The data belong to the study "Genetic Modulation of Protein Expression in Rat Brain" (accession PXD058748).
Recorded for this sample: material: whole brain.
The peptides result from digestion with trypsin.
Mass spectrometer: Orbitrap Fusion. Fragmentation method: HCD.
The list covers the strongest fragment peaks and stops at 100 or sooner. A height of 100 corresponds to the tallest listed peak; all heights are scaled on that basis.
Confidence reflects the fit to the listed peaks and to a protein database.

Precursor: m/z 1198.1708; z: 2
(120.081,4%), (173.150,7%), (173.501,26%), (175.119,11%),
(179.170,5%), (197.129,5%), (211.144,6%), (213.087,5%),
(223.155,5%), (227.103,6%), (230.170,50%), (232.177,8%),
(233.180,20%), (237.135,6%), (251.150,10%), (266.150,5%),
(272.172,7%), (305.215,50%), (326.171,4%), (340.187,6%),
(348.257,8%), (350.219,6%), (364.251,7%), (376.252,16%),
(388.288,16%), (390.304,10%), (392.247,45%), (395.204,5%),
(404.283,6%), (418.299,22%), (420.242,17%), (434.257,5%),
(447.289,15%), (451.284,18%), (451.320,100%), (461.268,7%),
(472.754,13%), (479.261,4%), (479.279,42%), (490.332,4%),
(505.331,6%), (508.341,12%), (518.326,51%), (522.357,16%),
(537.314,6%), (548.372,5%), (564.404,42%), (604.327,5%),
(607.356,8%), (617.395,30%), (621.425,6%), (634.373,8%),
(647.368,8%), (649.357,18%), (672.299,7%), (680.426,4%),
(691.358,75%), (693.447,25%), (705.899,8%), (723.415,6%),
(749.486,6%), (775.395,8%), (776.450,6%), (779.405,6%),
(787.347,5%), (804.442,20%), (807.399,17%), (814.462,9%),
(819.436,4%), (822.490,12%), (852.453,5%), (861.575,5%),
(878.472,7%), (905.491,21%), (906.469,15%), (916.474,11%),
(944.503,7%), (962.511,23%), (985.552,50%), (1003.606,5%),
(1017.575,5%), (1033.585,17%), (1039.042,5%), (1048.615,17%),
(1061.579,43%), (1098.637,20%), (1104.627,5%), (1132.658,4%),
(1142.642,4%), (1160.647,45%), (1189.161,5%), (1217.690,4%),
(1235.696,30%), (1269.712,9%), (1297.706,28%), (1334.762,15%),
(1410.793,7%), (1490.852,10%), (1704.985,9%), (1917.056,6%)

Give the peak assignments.
y1 +K[+304.2071] at 451.320 | y2 +L at 564.404 | y3 +E at 693.447 | y4 +E at 822.490 | y5 +Y at 985.552 | y6 +I at 1098.637 | y7 +H at 1235.696 | y8 +V at 1334.762 | y10 +GV at 1490.852 | y12 +LT at 1704.985 | y14 +PD at 1917.056 | b1 +[+304.2071]-S at 392.247 | b2 +S at 479.279 | b4 +PD at 691.358 | b5 +L at 804.442 | b6 +T at 905.491 | b7 +G at 962.511 | b8 +V at 1061.579 | b9 +V at 1160.647 | b10 +H at 1297.706 | b10 2+ at 649.357 | b11 +I at 1410.793 | b11 2+ at 705.899 | b14 2+ +YEE at 916.474 | y7-H2O at 1217.690 | b2-H2O at 461.268 | b7-H2O at 944.503 | b9-H2O at 1142.642 | a1 at 364.251 | a2 at 451.284 | a5 at 776.450 | a8 at 1033.585 | a9 at 1132.658 | a10 at 1269.712 | parent-H2O 2+ at 1189.161 | int(PD) at 213.087 | int(HI-CO) at 223.155 | int(VH) at 237.135 | int(HI) at 251.150 | int(PDL) at 326.171 | int(VHI) at 350.219 | whole tag at 305.215

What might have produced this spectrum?
1. [+304.2071]-SSPDLTGVVHIYEELK[+304.2071]	high, 99%

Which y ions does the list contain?
y1, y2, y3, y4, y5, y6, y7, y8, y10, y12 and y14.